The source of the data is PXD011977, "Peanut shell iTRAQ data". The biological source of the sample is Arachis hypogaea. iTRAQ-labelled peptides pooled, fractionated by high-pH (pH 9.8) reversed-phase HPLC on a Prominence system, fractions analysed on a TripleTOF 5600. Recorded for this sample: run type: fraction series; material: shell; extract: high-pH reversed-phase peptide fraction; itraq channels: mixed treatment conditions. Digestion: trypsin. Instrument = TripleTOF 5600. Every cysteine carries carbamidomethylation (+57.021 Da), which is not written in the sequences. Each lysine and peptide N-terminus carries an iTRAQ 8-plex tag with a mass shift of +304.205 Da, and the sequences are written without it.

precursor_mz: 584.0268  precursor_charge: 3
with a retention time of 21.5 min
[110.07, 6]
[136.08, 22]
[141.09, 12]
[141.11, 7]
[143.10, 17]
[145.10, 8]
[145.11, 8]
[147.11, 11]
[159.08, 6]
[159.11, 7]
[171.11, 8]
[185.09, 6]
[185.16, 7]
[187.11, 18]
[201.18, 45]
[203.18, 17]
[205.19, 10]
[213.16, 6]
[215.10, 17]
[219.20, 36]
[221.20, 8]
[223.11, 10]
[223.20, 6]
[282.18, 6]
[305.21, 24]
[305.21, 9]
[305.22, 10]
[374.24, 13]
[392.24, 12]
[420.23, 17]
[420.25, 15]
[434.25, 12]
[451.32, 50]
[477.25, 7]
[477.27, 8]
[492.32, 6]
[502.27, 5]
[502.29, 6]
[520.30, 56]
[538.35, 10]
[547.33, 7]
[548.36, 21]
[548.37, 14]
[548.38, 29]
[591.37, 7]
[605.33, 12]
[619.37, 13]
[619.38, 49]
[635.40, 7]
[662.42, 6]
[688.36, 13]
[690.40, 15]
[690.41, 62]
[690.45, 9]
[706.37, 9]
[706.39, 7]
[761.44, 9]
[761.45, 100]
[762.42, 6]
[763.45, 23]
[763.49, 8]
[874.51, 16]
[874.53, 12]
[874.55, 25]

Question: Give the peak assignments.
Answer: {"305.21": "intact tag", "392.24": "b1+", "451.32": "y1+", "502.29": "b2-H2O+", "520.30": "b2+", "548.37": "y2+", "591.37": "a3+", "619.37": "b3+", "635.40": "y3+", "690.41": "b4+", "761.45": "b5+", "763.45": "y5+", "874.53": "b6+"}

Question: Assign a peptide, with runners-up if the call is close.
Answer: SQVAALIGASPK - 0.99

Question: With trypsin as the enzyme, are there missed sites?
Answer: No missed sites.

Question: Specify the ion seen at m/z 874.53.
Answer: Peak m/z 874.53 -> b6+: the first 6 residues (SQVAAL), charge 1+.

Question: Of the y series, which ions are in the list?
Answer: y1, y2, y3 and y5.